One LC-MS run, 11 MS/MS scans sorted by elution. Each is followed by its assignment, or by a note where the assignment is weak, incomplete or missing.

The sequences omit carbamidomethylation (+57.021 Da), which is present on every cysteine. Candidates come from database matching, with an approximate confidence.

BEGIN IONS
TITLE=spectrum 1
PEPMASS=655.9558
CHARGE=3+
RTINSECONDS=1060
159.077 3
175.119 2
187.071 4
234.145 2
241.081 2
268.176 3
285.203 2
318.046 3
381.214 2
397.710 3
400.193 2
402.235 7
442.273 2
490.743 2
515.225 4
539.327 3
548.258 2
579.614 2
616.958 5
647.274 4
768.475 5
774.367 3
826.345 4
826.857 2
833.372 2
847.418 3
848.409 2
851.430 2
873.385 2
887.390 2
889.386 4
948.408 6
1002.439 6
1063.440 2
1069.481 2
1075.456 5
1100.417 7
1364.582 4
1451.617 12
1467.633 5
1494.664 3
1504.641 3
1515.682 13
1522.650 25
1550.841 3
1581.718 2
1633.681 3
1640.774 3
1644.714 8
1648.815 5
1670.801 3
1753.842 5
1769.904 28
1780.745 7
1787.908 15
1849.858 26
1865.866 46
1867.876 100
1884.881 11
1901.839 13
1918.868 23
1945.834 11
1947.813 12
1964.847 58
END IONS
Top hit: KRPLDS[Phospho]NGEDNEEPASK
Confidence: probable, 90%
Interpreted peaks:
mz,ion
402.235,y4
1075.456,y10
889.386,y8
774.367,y7
268.176,b2-NH3
234.145,y2
285.203,b2

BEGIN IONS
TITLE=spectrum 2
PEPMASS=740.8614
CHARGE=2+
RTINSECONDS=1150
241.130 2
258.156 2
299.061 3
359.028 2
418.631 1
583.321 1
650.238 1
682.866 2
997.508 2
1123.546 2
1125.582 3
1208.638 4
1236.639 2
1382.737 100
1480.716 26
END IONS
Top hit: TRPVEAAGSGAGS[Phospho]IK
Confidence: probable, 85%
Interpreted peaks:
mz,ion
1480.716,precursor
1125.582,y13-H3PO4
1236.639,b14-H3PO4
997.508,b11
1123.546,b13-H3PO4
258.156,b2
241.130,b2-NH3
583.321,b5

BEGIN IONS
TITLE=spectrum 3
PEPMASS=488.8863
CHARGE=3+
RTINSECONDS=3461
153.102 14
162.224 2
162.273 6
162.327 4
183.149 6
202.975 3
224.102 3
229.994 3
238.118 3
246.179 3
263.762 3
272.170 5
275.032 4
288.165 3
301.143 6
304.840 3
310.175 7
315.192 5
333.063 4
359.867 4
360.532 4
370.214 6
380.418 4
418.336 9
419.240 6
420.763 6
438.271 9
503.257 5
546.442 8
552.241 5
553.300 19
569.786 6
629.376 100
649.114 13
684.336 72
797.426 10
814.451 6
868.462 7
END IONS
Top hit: T[Phospho]QSAEAIMDKYK
Confidence: uncertain, 50%
Runners-up: TQS[Phospho]AEAIMDKYK, uncertain, 50%
The site of the modification is ambiguous.
Interpreted peaks, assuming the first:
mz,ion
684.336,y5
553.300,y4
797.426,y6
438.271,y3
868.462,y7
310.175,y2
569.786,y10-NH3 2+

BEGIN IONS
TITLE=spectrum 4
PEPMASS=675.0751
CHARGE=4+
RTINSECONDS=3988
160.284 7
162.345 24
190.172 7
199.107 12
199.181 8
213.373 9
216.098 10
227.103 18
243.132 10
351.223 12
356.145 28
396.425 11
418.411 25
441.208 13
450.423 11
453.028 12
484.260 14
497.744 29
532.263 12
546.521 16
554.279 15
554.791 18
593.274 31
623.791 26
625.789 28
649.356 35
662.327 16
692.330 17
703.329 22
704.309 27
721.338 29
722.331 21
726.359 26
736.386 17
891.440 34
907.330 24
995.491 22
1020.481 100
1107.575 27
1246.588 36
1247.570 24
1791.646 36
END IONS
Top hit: HKEVEEELLESQPEEAVQSEETK
Confidence: probable, 90%
Interpreted peaks:
mz,ion
1020.481,y9
1246.588,y11
891.440,y8
593.274,y5
497.744,b8 2+
721.338,y6
356.145,internal-PEE
704.309,y6-NH3
1107.575,b9
726.359,b12 2+
623.791,y11 2+
703.329,y6-H2O
722.331,y13-H2O 2+
227.103,internal-PE
662.327,b11 2+
554.279,b9 2+
441.208,b7 2+
199.107,internal-PE-CO
243.132,internal-EL
216.098,internal-SQ

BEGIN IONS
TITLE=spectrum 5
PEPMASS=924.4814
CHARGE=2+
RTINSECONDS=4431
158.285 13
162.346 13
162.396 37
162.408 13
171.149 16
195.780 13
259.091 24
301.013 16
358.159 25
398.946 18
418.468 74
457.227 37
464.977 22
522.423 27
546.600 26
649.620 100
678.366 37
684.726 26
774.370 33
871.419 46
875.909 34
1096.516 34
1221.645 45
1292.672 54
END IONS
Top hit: VVEEVANTSQLSTEITK
Confidence: probable, 90%
Interpreted peaks:
mz,ion
1292.672,y12
1221.645,y11
457.227,b4
678.366,y6
358.159,internal-VEE
171.149,a2

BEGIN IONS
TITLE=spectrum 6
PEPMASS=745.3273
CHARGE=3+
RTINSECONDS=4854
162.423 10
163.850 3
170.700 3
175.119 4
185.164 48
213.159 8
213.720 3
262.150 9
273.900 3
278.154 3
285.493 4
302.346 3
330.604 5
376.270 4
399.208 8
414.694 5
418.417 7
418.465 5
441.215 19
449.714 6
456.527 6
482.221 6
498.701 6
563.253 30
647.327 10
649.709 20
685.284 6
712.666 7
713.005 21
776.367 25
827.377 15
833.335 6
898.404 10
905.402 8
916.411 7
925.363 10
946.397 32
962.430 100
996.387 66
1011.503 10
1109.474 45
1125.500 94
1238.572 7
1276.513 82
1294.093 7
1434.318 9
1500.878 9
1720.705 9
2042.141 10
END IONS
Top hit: RSS[Phospho]QPSMAALYGEEFTHSR
Confidence: uncertain, 50%
Runners-up: RS[Phospho]SQPSMAALYGEEFTHSR, uncertain, 40%; RSSQPS[Phospho]MAALYGEEFTHSR, outside chance, 5%
The site of the modification is ambiguous.
Interpreted peaks, assuming the first:
mz,ion
962.430,y8
1125.500,y9
996.387,b9
1109.474,b10
563.253,y9 2+
776.367,y6
441.215,b4-H3PO4
827.377,b8-H3PO4
925.363,b8
898.404,b9-H3PO4
647.327,y5
1011.503,b10-H3PO4
262.150,y2
399.208,y3
905.402,y7
1238.572,y10
712.666,precursor-H3PO4 3+
449.714,b9-H3PO4 2+
498.701,b9 2+
175.119,y1

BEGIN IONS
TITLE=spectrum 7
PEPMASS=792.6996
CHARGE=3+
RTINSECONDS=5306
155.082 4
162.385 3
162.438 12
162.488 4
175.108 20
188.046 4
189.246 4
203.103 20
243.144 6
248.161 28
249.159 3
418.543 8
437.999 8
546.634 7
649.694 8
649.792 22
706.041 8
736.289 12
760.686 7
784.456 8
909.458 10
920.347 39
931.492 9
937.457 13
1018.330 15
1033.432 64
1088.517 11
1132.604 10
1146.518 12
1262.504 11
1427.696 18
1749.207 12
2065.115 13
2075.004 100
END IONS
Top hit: TTGTTFNKPALLLS[Phospho]DDEEDTK
Confidence: probable, 90%
Interpreted peaks:
mz,ion
1033.432,y9-H3PO4
920.347,y8-H3PO4
248.161,y2
203.103,b2
175.108,a2
1427.696,y13-H3PO4
1018.330,y8
1146.518,y10-H3PO4
1132.604,b11
243.144,internal-NK

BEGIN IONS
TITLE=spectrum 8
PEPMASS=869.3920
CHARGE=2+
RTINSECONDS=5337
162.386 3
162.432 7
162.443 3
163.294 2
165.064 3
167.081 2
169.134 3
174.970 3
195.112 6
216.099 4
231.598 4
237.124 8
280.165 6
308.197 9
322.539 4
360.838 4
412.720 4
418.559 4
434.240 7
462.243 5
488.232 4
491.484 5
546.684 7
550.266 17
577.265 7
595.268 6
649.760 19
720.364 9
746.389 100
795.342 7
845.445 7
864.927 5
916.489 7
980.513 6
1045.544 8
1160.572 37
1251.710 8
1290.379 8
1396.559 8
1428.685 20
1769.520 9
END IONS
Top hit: EAS[Phospho]PIDEAVPVSQMGK
Confidence: probable, 90%
Interpreted peaks:
mz,ion
746.389,y7
1160.572,y11
550.266,y5
720.364,y14-H3PO4 2+
1045.544,y10
845.445,y8
916.489,y9
795.342,b8-H3PO4
595.268,b6-H3PO4
216.099,internal-SQ

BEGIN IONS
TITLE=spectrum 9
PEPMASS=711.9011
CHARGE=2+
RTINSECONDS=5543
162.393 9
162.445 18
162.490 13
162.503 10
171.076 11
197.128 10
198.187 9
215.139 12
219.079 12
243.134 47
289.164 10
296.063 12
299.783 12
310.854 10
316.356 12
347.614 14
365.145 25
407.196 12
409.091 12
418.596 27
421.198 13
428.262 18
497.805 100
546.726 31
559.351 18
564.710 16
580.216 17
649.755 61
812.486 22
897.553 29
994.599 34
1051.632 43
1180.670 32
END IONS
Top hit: LEEGPPLQAVLTR
Confidence: probable, 90%
Interpreted peaks:
mz,ion
497.805,y9 2+
243.134,b2
1051.632,y10
994.599,y9
1180.670,y11
897.553,y8
559.351,y5
215.139,a2

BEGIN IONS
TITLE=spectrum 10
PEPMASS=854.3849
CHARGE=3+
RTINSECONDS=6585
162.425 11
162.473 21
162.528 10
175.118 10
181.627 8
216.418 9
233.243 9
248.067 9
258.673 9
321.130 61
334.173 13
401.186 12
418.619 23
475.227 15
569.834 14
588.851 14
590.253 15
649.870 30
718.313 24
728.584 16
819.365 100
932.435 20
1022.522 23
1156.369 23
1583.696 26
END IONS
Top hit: GLYAGATVLSS[Phospho]PSSEELTQDQGDR
Confidence: uncertain, 45%
Runners-up: GLYAGATVLSSPSS[Phospho]EELTQDQGDR, outside chance, 15%; GLYAGATVLS[Phospho]SPSSEELTQDQGDR, outside chance, 10%; GLYAGATVLSSPS[Phospho]SEELTQDQGDR, outside chance, 10%
The site of the modification is ambiguous.
Interpreted peaks, assuming the first:
mz,ion
819.365,y7
718.313,y6
932.435,y8
475.227,y4
590.253,y5
334.173,b3
175.118,y1

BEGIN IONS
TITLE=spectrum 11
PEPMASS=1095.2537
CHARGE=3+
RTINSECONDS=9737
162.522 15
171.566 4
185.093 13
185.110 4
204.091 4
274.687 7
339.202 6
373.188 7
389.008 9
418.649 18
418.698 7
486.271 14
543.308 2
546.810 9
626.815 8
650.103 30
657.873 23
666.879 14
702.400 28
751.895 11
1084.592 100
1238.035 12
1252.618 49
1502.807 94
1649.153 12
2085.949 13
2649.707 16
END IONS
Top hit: LPQFPPLILETTASATTPSFSPPQTTVTNVK
Confidence: uncertain, 60%
Interpreted peaks:
mz,ion
1084.592,y10
486.271,b4
185.093,internal-PS
751.895,y14 2+
373.188,internal-PQF
339.202,b3
543.308,y5-NH3

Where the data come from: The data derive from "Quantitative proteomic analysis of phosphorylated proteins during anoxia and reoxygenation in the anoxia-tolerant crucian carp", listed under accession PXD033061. Species: Carassius carassius. Sample details: material: brain; extract: phosphopeptides (TiO2 enrichment). Protease used: trypsin. Run on Q Exactive.